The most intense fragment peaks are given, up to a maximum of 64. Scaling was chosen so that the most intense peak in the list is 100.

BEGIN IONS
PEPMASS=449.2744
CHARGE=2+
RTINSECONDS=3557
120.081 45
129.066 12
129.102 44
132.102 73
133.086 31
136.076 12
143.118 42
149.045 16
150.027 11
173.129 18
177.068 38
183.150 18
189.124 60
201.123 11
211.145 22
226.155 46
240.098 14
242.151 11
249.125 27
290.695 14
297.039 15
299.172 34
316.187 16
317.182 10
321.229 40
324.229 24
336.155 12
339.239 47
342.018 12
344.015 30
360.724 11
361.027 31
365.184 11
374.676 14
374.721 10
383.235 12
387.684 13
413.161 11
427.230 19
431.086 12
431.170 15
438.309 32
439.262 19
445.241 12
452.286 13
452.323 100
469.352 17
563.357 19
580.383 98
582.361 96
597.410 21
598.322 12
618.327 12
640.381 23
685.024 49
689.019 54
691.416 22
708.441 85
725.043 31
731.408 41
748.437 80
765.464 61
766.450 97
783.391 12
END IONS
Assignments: 132.102 is y1; 201.123 is y2-H2O; 211.145 is b4-NH3(2+); 226.155 is b2; 316.187 is y3; 321.229 is b3-H2O; 339.239 is b3; 374.721 is b8-H2O(2+); 438.309 is b4; 582.361 is b6; 748.437 is b8-H2O; 766.450 is b8
Rank 1: KPLVSGPSL (secure)
Molecular formula: C41H72N10O12
Calculated mass: 896.5331 Da
Intensity explained: 29%
Bond coverage: 5 of 8
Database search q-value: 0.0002
Protein match: SH3 and multiple ankyrin repeat domains protein 3 (SHANK3, Q9BYB0)
Species: Homo sapiens
Neutral mass: 896.534 Da
Residues the ladder does not order: K1-P2, S5-G6, P7-S8

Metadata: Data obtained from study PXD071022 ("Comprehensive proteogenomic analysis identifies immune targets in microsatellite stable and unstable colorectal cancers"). The specimen is from Homo sapiens. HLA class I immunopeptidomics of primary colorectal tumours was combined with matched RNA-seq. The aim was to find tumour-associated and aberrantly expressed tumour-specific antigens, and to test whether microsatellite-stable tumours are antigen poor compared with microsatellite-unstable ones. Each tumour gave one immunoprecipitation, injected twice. Experimental condition: material: primary tumor tissue (colon); clinical group: gastrointestinal stromal tumor; extract: HLA class I peptides (W6/32 immunoprecipitation). There was no protease digestion in this experiment. Tandem mass spectra were obtained on Orbitrap Ascend.